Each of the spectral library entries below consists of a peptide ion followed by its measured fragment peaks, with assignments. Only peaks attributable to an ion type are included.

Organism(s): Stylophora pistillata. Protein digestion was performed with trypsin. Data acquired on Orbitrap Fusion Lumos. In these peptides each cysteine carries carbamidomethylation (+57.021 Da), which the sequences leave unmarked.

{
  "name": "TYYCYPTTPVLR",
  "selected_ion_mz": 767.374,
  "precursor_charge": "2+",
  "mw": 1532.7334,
  "mz_array": [783.4740, 136.0757, 237.1228, 946.5345, 1106.5740, 265.1179, 1269.6150, 175.1188, 324.0996, 428.1807, 133.0432, 197.1280, 686.4222, 296.1041],
  "intensity_array": [100, 47, 44, 41, 37, 35, 22, 19, 17, 11, 9, 8, 7, 6],
  "label": ["y7", "Imm-Y", "a2", "y8", "y9", "b2", "y10", "y1", "int. YC", "b3", "Imm-C(cam)", "int. PV", "y6", "int. YC-CO"]
}
Confidence in the match: almost certain

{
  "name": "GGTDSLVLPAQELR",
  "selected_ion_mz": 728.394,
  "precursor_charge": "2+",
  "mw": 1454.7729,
  "mz_array": [713.3958, 826.4771, 925.5411, 1038.6290, 175.1187, 201.1227, 513.2266, 1125.6670, 331.1239, 288.2027, 102.0552, 612.3002, 630.3077, 217.0808, 725.3836],
  "intensity_array": [100, 74, 74, 21, 17, 14, 12, 11, 11, 10, 9, 9, 9, 8, 7],
  "label": ["y6", "y7", "y8", "y9", "y1", "int. SL", "b6-H2O", "y10", "b4", "y2", "Imm-E", "b7-H2O", "b7", "int. TD", "b8-H2O"]
}
Confidence in the match: almost certain